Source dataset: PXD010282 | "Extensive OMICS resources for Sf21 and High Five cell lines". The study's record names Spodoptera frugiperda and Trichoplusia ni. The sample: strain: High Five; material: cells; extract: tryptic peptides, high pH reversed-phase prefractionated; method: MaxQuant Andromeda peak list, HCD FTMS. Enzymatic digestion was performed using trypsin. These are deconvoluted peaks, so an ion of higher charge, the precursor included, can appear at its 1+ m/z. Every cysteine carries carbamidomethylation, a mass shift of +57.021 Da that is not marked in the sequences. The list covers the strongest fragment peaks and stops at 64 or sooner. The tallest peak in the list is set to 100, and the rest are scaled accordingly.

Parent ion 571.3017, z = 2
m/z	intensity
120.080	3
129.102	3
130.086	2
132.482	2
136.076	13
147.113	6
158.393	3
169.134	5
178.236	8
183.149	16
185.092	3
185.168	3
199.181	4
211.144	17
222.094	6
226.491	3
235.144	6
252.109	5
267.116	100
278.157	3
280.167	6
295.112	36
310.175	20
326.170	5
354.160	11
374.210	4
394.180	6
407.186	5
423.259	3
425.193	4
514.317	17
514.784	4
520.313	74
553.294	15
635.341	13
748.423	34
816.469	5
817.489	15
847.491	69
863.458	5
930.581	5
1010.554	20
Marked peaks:
y1-H2O	129.102
y1-NH3	130.086
imm Y	136.076
y1	147.113
internal PI-CO	183.149
internal PI	211.144
a2	267.116
b2	295.112
y2	310.175
internal LDP	326.170
b3	394.180
y3	423.259
y4	520.313
y5	635.341
y6	748.423
y7	847.491
y8	1010.554
Rank 1: MYVLDPIYK
Estimated confidence: 99%
PTMs: none | Error: -0.1 ppm | Matched intensity: 74% | Backbone bonds with an ion: 8 of 8 | Stretches of unproven order: none